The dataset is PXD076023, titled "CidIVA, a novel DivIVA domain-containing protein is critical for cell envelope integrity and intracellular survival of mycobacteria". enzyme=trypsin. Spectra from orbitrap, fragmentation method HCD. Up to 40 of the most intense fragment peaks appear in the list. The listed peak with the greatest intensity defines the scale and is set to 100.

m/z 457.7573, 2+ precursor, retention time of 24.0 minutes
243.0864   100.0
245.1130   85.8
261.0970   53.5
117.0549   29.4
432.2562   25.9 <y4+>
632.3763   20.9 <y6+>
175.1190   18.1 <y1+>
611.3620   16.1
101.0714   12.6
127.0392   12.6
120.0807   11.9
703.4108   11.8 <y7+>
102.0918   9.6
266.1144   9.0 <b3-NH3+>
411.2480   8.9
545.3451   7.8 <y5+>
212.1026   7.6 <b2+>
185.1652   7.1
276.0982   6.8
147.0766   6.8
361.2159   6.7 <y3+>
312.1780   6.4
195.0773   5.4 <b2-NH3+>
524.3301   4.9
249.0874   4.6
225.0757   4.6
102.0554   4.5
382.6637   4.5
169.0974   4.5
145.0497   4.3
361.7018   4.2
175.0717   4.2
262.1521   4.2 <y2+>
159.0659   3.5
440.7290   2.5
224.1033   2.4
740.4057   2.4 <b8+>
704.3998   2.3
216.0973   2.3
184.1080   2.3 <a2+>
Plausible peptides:
- NPASIAVSR (almost certain)
Modified residues: none
Theoretical neutral mass: 913.4981 Da
Mass error: +2.1 ppm
Intensity explained: 22%
Backbone bonds with an ion: 7 of 8
Order not shown by the fragments: N1-P2